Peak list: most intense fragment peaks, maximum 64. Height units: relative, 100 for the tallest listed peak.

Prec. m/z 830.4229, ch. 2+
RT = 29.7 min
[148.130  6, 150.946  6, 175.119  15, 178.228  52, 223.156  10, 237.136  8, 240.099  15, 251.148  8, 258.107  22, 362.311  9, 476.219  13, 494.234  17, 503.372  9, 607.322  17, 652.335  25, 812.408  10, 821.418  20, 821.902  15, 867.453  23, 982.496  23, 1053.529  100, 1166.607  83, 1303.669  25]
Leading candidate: EQVHLADTSEYIVR
Chance of being right: 0.99
Share of listed intensity explained: 83% | Cleavages seen: 7 of 13 | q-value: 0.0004 | Protein match: Uncharacterized protein (I4F81_011579, A0ACC3CH62) | Measured neutral mass: 1658.831 Da | Order not shown by the fragments: E1-Q2, T8-V13
Peaks accounted for:
[148.130  6 (unassigned), 150.946  6 (unassigned), 175.119  15 (y1), 178.228  52 (unassigned), 223.156  10 (internal HL-CO), 237.136  8 (internal VH), 240.099  15 (b2-H2O), 251.148  8 (internal HL), 258.107  22 (b2), 362.311  9 (unassigned), 476.219  13 (b4-H2O), 494.234  17 (b4), 503.372  9 (unassigned), 607.322  17 (b5), 652.335  25 (y11(2+)), 812.408  10 (unassigned), 821.418  20 (prec-H2O(2+)), 821.902  15 (prec-NH3(2+)), 867.453  23 (y7), 982.496  23 (y8), 1053.529  100 (y9), 1166.607  83 (y10), 1303.669  25 (y11)]

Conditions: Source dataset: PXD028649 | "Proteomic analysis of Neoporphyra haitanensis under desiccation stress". Sample organism: Pyropia haitanensis. The sample: material: thalli; treatment: desiccation to 5% relative water content. The protease here was trypsin. Measured on Orbitrap Fusion Lumos (HCD).